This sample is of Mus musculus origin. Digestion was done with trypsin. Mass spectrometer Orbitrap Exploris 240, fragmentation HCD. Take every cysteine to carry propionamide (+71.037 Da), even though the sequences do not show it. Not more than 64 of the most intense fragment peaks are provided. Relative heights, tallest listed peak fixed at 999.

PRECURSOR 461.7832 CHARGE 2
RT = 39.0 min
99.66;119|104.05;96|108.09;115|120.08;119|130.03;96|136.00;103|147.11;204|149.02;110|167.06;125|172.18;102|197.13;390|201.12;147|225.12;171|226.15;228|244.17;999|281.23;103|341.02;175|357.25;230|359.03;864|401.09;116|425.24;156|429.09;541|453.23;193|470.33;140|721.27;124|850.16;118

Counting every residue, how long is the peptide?
It has 8 residues.

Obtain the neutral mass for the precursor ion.
921.552 Da, found by subtracting 1.00728 from the m/z and multiplying the difference by 2.

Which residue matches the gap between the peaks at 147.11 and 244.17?
Observed difference: 97.06. Matching residue: proline (P). Residue mass: 97.05.

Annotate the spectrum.
147.11: y(1) +K; 244.17: y(2) +P; 357.25: y(3) +L; 470.33: y(4) +L; 225.12: b(2) +(-17.03)-QL; 453.23: b(4) +DL; 226.15: y(2)-H2O; 197.13: a(2); 425.24: a(4)

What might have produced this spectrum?
(-17.03)-QLDLLLPK - confident, 99%

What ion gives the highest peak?
The m/z 244.17 peak is y(2), meaning the last 2 residues (PK), charge 1+.